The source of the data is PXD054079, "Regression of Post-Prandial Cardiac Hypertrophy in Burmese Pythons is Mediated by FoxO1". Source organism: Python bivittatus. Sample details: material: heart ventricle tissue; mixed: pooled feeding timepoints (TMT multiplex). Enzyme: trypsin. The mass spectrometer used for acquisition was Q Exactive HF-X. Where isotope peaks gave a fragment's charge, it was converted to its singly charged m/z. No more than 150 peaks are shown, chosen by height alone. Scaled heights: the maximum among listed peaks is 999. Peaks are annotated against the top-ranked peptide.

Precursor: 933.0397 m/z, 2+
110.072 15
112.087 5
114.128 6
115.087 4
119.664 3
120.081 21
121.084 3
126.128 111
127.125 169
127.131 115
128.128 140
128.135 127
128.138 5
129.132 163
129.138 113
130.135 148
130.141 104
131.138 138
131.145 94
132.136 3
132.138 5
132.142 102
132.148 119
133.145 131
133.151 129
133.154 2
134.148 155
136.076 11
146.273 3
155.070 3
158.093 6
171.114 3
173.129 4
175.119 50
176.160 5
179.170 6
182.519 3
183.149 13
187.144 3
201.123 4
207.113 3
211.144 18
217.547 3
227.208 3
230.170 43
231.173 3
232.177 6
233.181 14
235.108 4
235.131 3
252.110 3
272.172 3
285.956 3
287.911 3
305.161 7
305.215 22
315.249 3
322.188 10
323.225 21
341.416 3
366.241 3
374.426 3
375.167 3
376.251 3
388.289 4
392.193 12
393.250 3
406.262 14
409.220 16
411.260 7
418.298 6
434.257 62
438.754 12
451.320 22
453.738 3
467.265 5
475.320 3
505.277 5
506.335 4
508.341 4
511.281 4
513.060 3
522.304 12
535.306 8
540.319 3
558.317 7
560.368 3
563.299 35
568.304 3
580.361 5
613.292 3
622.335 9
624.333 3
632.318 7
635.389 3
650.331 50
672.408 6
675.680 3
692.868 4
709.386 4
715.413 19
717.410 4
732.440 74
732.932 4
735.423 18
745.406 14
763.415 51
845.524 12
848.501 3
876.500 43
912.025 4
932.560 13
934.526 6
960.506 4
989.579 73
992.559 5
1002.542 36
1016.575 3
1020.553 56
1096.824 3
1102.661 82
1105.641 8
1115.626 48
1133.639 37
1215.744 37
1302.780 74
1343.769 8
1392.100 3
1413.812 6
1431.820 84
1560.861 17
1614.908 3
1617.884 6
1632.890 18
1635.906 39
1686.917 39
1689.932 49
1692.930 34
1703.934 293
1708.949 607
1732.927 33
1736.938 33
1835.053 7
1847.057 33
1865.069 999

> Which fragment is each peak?
m/z 175.119: y1
m/z 322.188: y2
m/z 409.220: y3
m/z 522.304: y4
m/z 635.389: y5
m/z 732.440: y6
m/z 845.524: y7
m/z 989.579: y9
m/z 1102.661: y10
m/z 1215.744: y11
m/z 1302.780: y12
m/z 1431.820: y13
m/z 434.257: b1
m/z 563.299: b2
m/z 650.331: b3
m/z 763.415: b4
m/z 876.500: b5
m/z 1020.553: b7
m/z 1133.639: b8
m/z 1343.769: b10
m/z 158.093: y1-NH3
m/z 305.161: y2-NH3
m/z 392.193: y3-NH3
m/z 505.277: y4-NH3
m/z 715.413: y6-NH3
m/z 1413.812: y13-H2O
m/z 632.318: b3-H2O
m/z 745.406: b4-H2O
m/z 1002.542: b7-H2O
m/z 1115.626: b8-H2O
m/z 406.262: a1
m/z 535.306: a2
m/z 622.335: a3
m/z 735.423: a4
m/z 848.501: a5
m/z 992.559: a7
m/z 1105.641: a8
m/z 1865.069: prec
m/z 411.260: internal-SIPL
m/z 112.087: imm(R-NH3)
m/z 120.081: imm(F)
m/z 305.215: whole tag
m/z 126.128: reporter ion
m/z 127.125: reporter ion
m/z 127.131: reporter ion
m/z 128.128: reporter ion
m/z 128.135: reporter ion
m/z 128.138: reporter ion
m/z 129.132: reporter ion
m/z 129.138: reporter ion
m/z 130.135: reporter ion
m/z 130.141: reporter ion
m/z 131.138: reporter ion
m/z 131.145: reporter ion
m/z 132.136: reporter ion
m/z 132.138: reporter ion
m/z 132.142: reporter ion
m/z 132.148: reporter ion
m/z 133.145: reporter ion
m/z 133.151: reporter ion
m/z 133.154: reporter ion
m/z 134.148: reporter ion
m/z 121.084: imm(F) 13C

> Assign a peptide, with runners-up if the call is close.
(+304.21)-EESILGSIPLLSFR
Confidence in the match: 0.99
Could also be: n/a

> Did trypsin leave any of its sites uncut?
Zero.

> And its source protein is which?
Pleckstrin homology domain-containing family A member 6 (PLEKHA6, A0A9F5IS43), residues 131 to 144.

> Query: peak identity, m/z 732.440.
The signal at m/z 732.440 corresponds to y6, namely the last 6 residues (PLLSFR), charge 1+.